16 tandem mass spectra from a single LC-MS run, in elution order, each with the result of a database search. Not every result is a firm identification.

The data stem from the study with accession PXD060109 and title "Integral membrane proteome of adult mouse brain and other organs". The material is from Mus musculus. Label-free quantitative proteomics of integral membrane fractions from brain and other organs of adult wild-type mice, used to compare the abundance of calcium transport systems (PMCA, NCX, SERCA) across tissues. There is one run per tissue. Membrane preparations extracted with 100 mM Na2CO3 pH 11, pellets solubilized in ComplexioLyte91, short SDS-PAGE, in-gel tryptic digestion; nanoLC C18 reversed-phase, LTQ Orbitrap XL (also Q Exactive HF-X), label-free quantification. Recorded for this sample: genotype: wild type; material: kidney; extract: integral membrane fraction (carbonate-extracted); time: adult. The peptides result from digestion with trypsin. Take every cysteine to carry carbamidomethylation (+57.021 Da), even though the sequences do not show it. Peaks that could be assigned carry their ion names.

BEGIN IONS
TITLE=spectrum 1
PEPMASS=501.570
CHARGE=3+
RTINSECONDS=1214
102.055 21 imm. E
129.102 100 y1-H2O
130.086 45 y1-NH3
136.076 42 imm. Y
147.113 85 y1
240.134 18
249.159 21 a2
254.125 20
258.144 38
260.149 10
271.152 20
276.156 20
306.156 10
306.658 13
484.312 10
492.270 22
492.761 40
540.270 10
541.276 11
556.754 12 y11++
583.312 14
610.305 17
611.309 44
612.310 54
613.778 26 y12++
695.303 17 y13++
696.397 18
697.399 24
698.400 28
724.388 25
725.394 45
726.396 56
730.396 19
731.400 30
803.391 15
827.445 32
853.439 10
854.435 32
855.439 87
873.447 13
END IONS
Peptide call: LYNGSEKDSSTSSK, 90%
Molecular formula: C61H99N17O27; Monoisotopic mass: 1501.6896 Da; Backbone bonds with an ion: 4 of 13

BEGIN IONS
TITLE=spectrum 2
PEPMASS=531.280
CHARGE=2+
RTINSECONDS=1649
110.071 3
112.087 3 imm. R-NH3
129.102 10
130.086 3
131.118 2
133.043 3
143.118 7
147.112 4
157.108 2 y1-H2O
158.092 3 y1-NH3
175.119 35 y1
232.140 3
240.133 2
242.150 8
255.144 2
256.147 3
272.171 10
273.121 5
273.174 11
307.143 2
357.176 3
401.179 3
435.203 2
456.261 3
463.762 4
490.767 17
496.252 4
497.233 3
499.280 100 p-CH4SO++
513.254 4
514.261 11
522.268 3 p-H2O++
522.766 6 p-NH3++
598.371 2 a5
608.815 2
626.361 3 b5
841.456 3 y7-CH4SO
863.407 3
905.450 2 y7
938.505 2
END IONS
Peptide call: RLLNEM[Oxidation]NR, 90%
Molecular formula: C42H76N16O14S; Monoisotopic mass: 1060.5448 Da; Backbone bonds with an ion: 3 of 7

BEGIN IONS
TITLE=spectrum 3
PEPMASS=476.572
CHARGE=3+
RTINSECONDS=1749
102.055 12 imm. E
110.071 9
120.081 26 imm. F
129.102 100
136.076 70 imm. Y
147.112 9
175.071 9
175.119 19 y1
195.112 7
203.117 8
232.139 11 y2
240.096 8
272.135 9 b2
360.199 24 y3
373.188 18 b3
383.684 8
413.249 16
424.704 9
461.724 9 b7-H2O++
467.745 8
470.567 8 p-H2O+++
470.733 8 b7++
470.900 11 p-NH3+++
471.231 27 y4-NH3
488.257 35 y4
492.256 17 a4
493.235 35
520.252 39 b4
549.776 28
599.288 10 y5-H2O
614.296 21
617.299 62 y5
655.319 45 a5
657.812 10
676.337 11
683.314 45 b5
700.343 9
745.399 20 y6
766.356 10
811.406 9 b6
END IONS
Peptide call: RDTFYKEQQGR, 99%
Molecular formula: C61H94N20O20; Monoisotopic mass: 1426.6953 Da; Backbone bonds with an ion: 9 of 10

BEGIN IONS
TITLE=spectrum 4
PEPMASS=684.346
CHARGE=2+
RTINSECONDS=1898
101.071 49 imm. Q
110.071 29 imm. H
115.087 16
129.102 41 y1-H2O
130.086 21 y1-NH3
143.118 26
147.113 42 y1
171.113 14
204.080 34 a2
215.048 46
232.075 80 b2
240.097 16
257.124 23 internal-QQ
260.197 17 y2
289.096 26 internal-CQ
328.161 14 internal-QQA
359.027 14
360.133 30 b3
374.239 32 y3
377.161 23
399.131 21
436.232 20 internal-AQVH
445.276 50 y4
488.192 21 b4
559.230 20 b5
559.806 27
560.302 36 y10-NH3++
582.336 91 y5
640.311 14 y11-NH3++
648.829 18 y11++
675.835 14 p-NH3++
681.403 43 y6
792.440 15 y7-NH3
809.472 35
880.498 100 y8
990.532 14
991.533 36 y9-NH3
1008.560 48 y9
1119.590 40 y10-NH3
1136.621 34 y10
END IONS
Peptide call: ACQQAQVHANLK, 99%
Molecular formula: C56H94N20O18S; Monoisotopic mass: 1366.6776 Da; Backbone bonds with an ion: 11 of 11

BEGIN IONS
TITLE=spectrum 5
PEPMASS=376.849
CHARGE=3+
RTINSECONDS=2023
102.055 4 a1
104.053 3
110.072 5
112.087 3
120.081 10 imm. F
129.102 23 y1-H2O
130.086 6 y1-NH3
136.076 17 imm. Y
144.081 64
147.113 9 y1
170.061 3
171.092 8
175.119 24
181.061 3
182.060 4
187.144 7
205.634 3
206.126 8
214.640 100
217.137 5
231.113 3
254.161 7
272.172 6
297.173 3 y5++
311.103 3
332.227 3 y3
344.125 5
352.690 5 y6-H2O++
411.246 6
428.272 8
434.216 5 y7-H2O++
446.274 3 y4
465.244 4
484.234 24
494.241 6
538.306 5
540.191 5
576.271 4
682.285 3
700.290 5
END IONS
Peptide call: ENYEFNGKK, 99%
Molecular formula: C50H73N13O17; Monoisotopic mass: 1127.5247 Da; Backbone bonds with an ion: 4 of 8

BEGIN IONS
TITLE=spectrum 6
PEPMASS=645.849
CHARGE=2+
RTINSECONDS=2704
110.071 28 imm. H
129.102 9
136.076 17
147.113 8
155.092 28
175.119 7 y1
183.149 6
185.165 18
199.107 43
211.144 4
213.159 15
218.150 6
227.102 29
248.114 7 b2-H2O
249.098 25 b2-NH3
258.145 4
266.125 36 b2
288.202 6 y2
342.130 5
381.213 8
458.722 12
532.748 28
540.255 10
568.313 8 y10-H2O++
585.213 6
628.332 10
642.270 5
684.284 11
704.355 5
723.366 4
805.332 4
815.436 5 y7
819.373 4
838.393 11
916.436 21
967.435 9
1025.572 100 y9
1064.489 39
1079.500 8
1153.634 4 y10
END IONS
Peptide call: HQPLAQAQELR, 99%
Molecular formula: C55H91N19O17; Monoisotopic mass: 1289.6840 Da; Backbone bonds with an ion: 5 of 10

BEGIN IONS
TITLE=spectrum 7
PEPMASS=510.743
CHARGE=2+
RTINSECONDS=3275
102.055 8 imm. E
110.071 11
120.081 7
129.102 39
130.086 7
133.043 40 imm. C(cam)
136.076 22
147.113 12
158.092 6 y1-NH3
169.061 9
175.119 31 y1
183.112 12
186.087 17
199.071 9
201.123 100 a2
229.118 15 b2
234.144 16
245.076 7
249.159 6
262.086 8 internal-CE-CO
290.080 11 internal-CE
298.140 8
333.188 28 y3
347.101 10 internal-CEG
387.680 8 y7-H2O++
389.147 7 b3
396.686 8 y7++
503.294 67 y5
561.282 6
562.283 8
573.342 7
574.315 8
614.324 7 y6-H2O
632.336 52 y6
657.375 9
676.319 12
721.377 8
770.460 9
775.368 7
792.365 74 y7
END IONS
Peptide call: DLCEGIGTR, 99%
Molecular formula: C40H69N13O16S; Monoisotopic mass: 1019.4706 Da; Backbone bonds with an ion: 5 of 8

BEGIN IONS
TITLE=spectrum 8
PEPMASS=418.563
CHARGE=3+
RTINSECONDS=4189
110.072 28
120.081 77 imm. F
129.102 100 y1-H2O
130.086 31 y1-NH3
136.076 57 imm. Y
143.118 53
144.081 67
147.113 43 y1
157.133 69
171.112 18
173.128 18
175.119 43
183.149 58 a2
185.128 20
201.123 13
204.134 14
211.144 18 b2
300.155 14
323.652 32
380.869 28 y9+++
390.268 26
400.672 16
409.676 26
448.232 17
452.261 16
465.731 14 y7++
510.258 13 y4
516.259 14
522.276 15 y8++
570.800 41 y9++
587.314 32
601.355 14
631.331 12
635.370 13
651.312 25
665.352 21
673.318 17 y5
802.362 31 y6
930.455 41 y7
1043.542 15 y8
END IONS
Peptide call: IPLKEYSFEK, 99%
Molecular formula: C60H92N12O17; Monoisotopic mass: 1252.6703 Da; Backbone bonds with an ion: 7 of 9

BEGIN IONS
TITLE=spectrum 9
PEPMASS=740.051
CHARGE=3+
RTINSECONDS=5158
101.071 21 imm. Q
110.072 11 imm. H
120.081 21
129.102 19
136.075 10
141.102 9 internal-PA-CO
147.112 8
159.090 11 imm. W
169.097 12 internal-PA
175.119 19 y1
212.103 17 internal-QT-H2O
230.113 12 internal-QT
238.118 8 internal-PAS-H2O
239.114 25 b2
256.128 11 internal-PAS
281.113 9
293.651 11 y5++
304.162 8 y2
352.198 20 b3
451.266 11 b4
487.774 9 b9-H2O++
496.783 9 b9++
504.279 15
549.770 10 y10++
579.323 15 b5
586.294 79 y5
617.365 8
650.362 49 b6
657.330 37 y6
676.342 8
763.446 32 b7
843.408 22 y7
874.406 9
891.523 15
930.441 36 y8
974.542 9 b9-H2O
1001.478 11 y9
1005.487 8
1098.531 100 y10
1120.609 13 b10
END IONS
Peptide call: THLVQALQTQPASWAPGQER, 99%
Molecular formula: C97H152N30O30; Monoisotopic mass: 2217.1291 Da; Backbone bonds with an ion: 15 of 19

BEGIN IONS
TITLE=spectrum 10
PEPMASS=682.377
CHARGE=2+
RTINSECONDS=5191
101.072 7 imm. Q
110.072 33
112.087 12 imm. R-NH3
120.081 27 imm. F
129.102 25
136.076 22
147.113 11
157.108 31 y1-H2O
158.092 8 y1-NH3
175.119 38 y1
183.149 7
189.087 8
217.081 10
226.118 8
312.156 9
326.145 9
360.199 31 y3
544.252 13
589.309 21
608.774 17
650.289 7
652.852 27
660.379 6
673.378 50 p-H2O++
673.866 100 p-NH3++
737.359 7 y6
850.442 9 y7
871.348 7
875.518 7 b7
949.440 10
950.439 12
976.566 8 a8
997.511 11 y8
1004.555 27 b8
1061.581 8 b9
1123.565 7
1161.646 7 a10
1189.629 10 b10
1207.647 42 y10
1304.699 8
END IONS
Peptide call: RPIFITFEGQR, 99%
Molecular formula: C63H98N18O16; Monoisotopic mass: 1362.7408 Da; Backbone bonds with an ion: 8 of 10

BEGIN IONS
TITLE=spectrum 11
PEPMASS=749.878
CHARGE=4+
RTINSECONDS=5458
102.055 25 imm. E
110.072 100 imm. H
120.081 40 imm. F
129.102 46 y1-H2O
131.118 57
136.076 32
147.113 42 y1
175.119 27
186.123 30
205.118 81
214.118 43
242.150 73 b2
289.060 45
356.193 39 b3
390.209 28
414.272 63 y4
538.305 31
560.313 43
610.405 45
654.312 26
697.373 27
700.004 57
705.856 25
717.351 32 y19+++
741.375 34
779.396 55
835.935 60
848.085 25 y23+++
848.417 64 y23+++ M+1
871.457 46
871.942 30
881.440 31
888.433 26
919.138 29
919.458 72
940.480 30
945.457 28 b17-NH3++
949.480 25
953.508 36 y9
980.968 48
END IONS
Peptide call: LQNVGVHVTHHHVEDGFHGTFSFPGLK, 90%
Molecular formula: C137H198N40O37; Monoisotopic mass: 2995.4842 Da; Backbone bonds with an ion: 7 of 26

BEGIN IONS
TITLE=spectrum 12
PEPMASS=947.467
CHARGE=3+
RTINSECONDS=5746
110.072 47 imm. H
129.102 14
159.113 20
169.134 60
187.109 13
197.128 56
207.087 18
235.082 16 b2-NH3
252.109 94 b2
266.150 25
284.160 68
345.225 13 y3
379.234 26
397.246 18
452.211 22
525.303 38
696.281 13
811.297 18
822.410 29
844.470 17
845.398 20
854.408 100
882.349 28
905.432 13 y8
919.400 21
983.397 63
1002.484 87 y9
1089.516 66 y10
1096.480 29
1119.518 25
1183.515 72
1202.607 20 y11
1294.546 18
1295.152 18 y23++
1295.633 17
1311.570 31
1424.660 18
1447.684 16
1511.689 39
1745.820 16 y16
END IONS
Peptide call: HNPNFKPLFPDETTLSPSQTEDVAR, 90%
Molecular formula: C125H190N34O42; Monoisotopic mass: 2839.3777 Da; Backbone bonds with an ion: 7 of 24
Looks chimeric with: SVPVSLQSLTADEDTGM[Oxidation]K/2 at m/z 947.46, with b2 187.109, b3 284.160, y8 882.349, y9 983.397, y10 1096.480, y11 1183.515, y12 1311.570, y13 1424.660, y14 1511.689

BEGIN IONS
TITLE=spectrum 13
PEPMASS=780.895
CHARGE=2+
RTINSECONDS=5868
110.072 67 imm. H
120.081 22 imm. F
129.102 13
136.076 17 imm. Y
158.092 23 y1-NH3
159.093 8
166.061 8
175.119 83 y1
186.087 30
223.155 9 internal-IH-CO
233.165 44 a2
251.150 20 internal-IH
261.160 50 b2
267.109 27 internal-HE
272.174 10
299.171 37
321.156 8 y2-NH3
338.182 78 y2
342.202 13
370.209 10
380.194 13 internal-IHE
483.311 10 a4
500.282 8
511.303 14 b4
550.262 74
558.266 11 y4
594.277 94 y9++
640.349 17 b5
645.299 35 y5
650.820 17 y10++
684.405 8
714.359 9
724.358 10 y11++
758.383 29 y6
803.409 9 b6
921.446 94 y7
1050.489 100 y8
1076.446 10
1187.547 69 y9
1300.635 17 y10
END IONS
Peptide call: LFIHEYISGYYR, 99%
Molecular formula: C76H105N17O19; Monoisotopic mass: 1559.7773 Da; Backbone bonds with an ion: 10 of 11

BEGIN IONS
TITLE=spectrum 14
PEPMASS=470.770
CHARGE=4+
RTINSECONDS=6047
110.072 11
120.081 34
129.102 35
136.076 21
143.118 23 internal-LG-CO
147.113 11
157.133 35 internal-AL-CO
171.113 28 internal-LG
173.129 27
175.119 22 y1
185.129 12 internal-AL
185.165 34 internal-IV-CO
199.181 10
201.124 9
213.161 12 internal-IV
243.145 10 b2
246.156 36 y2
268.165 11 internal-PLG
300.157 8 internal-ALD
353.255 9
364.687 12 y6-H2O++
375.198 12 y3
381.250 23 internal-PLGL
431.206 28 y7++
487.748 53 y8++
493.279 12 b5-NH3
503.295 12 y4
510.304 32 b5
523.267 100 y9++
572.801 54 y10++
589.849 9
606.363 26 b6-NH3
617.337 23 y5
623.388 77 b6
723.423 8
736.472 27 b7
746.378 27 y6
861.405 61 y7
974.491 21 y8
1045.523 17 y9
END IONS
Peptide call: KNPLGLIVALDENKEAR, 99%
Molecular formula: C82H142N24O26; Monoisotopic mass: 1879.0527 Da; Backbone bonds with an ion: 13 of 16

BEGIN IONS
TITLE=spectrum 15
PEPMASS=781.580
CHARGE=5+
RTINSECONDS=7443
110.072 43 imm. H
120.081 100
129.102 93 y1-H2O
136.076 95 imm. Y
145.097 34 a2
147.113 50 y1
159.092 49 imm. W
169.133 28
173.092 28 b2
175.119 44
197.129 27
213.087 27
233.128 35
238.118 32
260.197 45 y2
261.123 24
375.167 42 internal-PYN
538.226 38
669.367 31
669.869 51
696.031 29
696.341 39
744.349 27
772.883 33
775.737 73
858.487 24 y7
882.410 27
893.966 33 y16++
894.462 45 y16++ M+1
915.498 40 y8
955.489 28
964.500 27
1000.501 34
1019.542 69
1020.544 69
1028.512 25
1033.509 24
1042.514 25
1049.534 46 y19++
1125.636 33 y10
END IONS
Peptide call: ATPYNYPVPVRDDGNM[Oxidation]PDVPSHPQDPLGPSLDWLK, 60%

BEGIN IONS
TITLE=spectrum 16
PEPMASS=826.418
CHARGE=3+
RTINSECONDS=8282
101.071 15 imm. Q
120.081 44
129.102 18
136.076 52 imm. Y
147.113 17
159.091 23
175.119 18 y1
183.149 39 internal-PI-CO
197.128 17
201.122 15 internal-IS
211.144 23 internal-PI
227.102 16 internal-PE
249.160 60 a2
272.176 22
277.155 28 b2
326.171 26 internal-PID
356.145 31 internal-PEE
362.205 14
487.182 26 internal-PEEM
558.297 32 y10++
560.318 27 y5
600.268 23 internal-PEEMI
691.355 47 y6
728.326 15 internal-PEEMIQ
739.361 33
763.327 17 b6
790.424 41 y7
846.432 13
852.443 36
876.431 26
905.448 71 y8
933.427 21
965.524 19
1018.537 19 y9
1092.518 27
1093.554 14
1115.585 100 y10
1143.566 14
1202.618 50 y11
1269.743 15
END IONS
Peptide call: IYPEEMIQTGISPIDVMNSIAR, 99%
Molecular formula: C108H177N27O35S2; Monoisotopic mass: 2476.2342 Da; Backbone bonds with an ion: 10 of 21